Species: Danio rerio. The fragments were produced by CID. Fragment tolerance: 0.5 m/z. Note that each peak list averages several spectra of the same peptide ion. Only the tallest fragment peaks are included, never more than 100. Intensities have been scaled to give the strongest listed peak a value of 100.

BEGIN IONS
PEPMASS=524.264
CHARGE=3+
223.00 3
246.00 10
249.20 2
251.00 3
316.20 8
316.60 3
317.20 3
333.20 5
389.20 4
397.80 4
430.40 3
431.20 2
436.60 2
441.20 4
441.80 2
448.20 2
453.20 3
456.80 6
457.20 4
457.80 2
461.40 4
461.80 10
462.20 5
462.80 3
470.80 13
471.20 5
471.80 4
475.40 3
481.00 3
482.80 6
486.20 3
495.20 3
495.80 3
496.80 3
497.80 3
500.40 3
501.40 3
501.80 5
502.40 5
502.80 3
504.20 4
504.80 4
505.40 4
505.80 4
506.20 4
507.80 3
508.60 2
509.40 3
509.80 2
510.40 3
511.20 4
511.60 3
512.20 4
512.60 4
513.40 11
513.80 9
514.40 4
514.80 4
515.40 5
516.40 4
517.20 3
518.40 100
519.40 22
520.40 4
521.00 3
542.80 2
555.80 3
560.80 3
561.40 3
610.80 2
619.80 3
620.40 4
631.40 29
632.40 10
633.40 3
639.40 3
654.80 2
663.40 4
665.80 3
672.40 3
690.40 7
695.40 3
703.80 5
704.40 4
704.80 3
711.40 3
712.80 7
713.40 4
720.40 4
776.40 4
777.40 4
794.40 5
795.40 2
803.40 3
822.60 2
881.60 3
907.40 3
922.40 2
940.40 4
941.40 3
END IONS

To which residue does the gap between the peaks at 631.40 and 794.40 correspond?
gap=163.00; residue=tyrosine (Y); residue mass=163.06

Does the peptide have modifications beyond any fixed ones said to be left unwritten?
Negative.

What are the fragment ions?
y2 or b4²⁺ (246.00), y3-NH3 or y6²⁺ (316.20), y3 (333.20), b8-H2O²⁺ (461.80), b8²⁺ (470.80), y6 (631.40), y6 M+1 (632.40), b6 (690.40), y7 (794.40), y7 M+1 (795.40), b8 (940.40), b8 M+1 (941.40)

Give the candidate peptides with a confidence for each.
MKETAESYLGQSVK
Match confidence: firm, 99%

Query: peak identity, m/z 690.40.
For m/z 690.40, the assignment is b6: the first 6 residues (MKETAE), charge 1+.